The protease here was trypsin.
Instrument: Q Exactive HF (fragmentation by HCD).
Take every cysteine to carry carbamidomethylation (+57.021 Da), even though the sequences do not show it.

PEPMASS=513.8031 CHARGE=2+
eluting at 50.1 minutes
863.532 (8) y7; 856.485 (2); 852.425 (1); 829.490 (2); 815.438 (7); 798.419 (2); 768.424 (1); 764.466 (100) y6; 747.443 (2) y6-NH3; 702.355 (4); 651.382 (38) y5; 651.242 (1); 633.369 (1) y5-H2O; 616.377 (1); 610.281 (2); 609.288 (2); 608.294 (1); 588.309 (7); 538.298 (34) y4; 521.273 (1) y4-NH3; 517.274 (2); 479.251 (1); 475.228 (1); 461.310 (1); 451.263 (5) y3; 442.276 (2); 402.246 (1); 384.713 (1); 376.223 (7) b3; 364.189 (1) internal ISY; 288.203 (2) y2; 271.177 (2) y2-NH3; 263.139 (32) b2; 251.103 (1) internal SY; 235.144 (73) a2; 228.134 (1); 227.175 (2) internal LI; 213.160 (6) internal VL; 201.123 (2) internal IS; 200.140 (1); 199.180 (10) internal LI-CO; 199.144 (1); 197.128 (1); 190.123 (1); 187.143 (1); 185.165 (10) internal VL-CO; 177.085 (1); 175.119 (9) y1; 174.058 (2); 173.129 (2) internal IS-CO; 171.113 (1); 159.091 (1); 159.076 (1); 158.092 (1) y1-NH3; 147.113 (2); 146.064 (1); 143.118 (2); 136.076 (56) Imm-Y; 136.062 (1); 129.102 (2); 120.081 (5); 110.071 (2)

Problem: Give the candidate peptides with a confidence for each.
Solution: {"YVLISYLR": "very high"}

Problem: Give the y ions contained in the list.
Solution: y1, y2, y3, y4, y5, y6 and y7.